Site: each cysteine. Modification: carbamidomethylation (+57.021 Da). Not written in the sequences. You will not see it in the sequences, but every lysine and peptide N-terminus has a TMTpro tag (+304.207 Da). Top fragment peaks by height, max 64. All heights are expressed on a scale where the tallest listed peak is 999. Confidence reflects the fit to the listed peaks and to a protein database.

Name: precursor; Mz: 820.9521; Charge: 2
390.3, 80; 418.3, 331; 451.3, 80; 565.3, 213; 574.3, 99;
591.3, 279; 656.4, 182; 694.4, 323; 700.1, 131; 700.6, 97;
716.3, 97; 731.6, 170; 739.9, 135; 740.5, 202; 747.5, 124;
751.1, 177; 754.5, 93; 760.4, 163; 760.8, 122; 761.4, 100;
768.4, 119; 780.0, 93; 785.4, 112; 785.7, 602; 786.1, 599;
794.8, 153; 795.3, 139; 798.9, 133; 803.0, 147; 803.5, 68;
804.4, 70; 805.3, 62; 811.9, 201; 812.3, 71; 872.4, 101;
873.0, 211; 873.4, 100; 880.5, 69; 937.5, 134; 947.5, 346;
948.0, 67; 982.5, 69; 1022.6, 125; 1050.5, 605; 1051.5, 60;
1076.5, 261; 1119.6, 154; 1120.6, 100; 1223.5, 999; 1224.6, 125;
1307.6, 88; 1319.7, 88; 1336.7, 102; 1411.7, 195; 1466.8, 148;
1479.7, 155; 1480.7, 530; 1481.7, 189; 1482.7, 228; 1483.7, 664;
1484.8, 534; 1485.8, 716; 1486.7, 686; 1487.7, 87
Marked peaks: 1223.5 is y11 | 1050.5 is b7 | 947.5 is y9 | 418.3 is b1 | 694.4 is b3 | 591.3 is y5 | 1076.5 is y10 | 565.3 is b2 | 811.9 is p-H2O++ | 1119.6 is a8 | 1466.8 is b11 | 937.5 is b6 | 1224.6 is y11 13C | 1022.6 is a7 | 761.4 is y7 | 574.3 is y5-NH3 | 1319.7 is b10 | 390.3 is a1 | 880.5 is b5 | 1051.5 is b7 13C
Top candidate: LFEEGGLPTAFR
Certainty: 95%
Could also be: none
Chemical formula: C70[13C]7H118N16[15N]2O21
Theoretical neutral mass: 1639.8894 Da
Error: +0.1 ppm
Bond coverage: 8 of 11
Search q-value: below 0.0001
Protein's organism: Streptomyces formicae
Measured neutral mass: 1639.890 Da
Order not fixed by the main ion series: E4-G5, P8-A10

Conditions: Sample organism: Streptomyces formicae. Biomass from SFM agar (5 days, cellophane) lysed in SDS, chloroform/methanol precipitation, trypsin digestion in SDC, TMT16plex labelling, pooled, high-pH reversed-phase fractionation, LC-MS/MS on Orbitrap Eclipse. Sample conditions: material: whole-cell biomass; medium: SFM agar; time: 5 days growth. Enzyme used for proteolysis: trypsin. Run on Orbitrap Eclipse, fragmented with CID. MS2 resolution: low (0.5 m/z tolerance).